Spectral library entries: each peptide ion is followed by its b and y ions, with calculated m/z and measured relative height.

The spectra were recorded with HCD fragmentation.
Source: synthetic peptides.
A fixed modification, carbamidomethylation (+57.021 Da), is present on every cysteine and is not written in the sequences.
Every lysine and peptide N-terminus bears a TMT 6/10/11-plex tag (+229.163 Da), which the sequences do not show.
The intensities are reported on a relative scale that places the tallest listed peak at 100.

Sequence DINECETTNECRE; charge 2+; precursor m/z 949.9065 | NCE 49
148.060 2 = y1
304.162 5 = y2
345.197 100 = b1
458.281 17 = b2
464.192 12 = y3
572.324 18 = b3
593.235 1 = y4
701.367 11 = b4
861.397 3 = b5
909.373 1 = y7
990.440 2 = b6

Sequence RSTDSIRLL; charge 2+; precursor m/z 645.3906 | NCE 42
132.102 9 = y1
245.186 15 = y2
345.193 55 = b4(2+)
386.271 25 = b1
388.709 24 = b5(2+)
401.287 13 = y3
445.251 7 = b6(2+)
473.303 2 = b2
514.371 5 = y4
523.301 44 = b7(2+)
574.351 9 = b3
579.843 13 = b8(2+)
601.403 100 = y5
689.378 82 = b4
716.430 6 = y6
776.410 15 = b5
817.478 7 = y7
889.494 15 = b6
904.510 23 = y8

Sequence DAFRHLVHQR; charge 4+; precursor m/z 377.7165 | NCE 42
175.119 73 = y1
220.622 27 = y3(2+)
303.178 58 = y2
345.197 50 = b1
360.206 100 = b4(2+)
395.228 3 = y6(2+)
416.234 41 = b2
428.735 28 = b5(2+)
440.236 56 = y3
485.277 8 = b6(2+)
534.811 2 = b7(2+)
539.305 14 = y4
563.303 30 = b3
652.389 4 = y5
719.404 20 = b4

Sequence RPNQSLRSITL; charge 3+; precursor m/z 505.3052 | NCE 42
132.102 91 = y1
193.639 38 = b1(2+)
233.150 100 = y2
299.187 26 = b3(2+)
363.216 18 = b4(2+)
386.271 24 = b1
406.732 82 = b5(2+)
463.274 77 = b6(2+)
483.324 18 = b2
541.325 18 = b7(2+)
584.841 18 = b8(2+)
589.367 29 = y5
597.367 18 = b3
702.451 24 = y6
789.483 50 = y7
917.541 12 = y8
1031.584 12 = y9
1081.643 9 = b7
1128.637 26 = y10

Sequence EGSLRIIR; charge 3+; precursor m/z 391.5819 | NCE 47
175.119 100 = y1
279.198 2 = y4(2+)
288.203 26 = y2
335.740 2 = y5(2+)
359.213 29 = b1
386.729 15 = b5(2+)
401.287 23 = y3
407.767 5 = y7(2+)
416.234 32 = b2
503.266 26 = b3
616.350 5 = b4

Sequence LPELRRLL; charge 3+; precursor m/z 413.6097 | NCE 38
132.102 5 = y1
245.186 2 = y2
279.198 86 = y4(2+)
335.740 68 = y5(2+)
343.254 100 = b1
401.287 7 = y3
419.771 5 = b5(2+)
448.787 20 = y7(2+)
497.822 1 = b6(2+)
557.388 1 = y4
569.350 37 = b3
896.568 2 = y7

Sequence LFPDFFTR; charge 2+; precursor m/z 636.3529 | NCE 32
175.119 23 = y1
276.167 2 = y2
343.254 37 = b1
423.235 2 = y3
465.229 1 = y7(2+)
490.323 34 = b2
570.303 100 = y4
587.375 1 = b3
685.330 2 = y5
702.402 91 = b4
782.383 29 = y6
849.471 25 = b5
929.452 34 = y7
996.539 13 = b6
1097.587 10 = b7

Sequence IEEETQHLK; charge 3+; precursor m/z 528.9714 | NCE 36
313.713 39 = y3(2+)
343.254 10 = b1
376.276 87 = y1
428.266 5 = y5(2+)
472.297 13 = b2
489.360 100 = y2
492.787 2 = y6(2+)
548.777 16 = b7(2+)
601.339 29 = b3
605.319 2 = b8(2+)
621.830 3 = y8(2+)
626.419 42 = y3
730.382 43 = b4
831.430 29 = b5
959.488 49 = b6